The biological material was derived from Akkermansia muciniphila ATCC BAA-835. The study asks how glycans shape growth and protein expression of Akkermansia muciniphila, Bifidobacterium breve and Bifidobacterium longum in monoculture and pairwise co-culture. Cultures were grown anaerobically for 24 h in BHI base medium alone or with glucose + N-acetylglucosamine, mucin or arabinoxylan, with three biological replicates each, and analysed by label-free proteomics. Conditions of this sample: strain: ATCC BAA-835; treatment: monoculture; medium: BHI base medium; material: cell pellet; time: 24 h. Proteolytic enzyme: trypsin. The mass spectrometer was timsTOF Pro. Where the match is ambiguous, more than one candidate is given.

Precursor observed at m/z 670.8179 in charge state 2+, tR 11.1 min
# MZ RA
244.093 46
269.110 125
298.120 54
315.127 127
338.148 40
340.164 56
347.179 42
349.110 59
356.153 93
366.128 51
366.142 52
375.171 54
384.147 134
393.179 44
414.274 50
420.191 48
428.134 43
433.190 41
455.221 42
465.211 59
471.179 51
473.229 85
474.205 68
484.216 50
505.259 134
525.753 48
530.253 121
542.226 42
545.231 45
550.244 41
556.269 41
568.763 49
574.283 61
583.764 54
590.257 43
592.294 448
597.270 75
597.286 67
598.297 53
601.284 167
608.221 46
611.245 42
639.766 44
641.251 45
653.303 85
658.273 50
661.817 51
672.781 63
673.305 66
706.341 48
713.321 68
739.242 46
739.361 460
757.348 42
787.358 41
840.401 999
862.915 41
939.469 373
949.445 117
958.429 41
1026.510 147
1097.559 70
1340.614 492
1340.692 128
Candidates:
  ENASVTFSGTEAK [firm]
PTMs: none
Chemical formula: C56H89N15O23
Mass error: -3.2 ppm
Explained intensity: 48%
Cleavages seen: 7 of 12
Protein: Sulfatase (Amuc_0953, B2UQQ0)
Residues: 253-265
Taxon: Akkermansia muciniphila
What each peak is:
b2	244.093
b3	315.127
b4-H2O	384.147
internal TFSG	393.179
y5	505.259
y6-H2O	574.283
y6	592.294
y12-H2O²⁺	597.286
precursor-H2O²⁺	661.817
y7	739.361
y8	840.401
y9	939.469
y10	1026.510
y11	1097.559